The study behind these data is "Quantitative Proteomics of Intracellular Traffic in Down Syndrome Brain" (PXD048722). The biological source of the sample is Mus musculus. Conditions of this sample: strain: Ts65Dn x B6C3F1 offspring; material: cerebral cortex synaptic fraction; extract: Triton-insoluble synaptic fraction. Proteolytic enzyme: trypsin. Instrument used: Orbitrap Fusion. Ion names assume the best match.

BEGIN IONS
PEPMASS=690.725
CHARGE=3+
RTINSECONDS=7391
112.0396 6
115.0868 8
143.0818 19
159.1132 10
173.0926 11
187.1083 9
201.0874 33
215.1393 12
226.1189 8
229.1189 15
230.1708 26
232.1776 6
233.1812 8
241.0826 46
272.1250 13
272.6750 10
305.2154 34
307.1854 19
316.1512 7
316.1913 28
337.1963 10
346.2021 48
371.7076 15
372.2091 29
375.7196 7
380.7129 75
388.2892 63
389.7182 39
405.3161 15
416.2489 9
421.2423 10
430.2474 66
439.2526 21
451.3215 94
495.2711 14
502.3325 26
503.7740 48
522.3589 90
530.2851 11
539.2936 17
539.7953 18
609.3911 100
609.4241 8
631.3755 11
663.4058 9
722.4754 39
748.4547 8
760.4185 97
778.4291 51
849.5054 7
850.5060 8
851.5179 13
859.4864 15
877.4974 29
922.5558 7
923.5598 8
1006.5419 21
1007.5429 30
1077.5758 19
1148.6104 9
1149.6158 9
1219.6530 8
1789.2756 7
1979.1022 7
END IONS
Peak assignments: 609.3911 is y3+; 760.4185 is b4-H2O+; 451.3215 is y1+; 522.3589 is y2+; 380.7129 is b4-H2O++; 430.2474 is b5-H2O++; 778.4291 is b4+; 346.2021 is b3++; 503.7740 is b6++; 241.0826 is b2-H2O+; 389.7182 is b4++; 722.4754 is y4+; 305.2154 is cleaved tag; 201.0874 is internal EA; 877.4974 is b5+; 439.2526 is b5++; 1006.5419 is b6+; 1077.5758 is b7+; 143.0818 is internal AA; 539.7953 is b7++ iso1; 539.2936 is b7++; 229.1189 is internal VE; 859.4864 is b5-H2O+; 272.1250 is internal EAA; 851.5179 is y5+; 173.0926 is internal EA-CO; 530.2851 is b7-H2O++; 337.1963 is b3-H2O++; 159.1132 is internal SV-CO; 663.4058 is a3+; 1149.6158 is b8+ iso1; 1148.6104 is b8+; 187.1083 is internal SV; 115.0868 is internal AA-CO; 748.4547 is internal EK[+304.2071]SV; 1219.6530 is b9+; 316.1512 is internal SVE; 849.5054 is a5+; 922.5558 is y6+
Sequences that fit:
- [+42.0106]-SEK[+304.2071]SVEAAAELSAK[+304.2071], 0.99
Modifications: acetylation on the N-terminus, a TMTpro tag on K3 and a TMTpro tag on K14; Chemical formula: C77[13C]14H154N18[15N]4O31; Intensity explained: 75%; From protein: Parathymosin (Ptms, Q9D0J8); Location: 2-15; Organism: Mus musculus; Precursor neutral mass: 2069.153 Da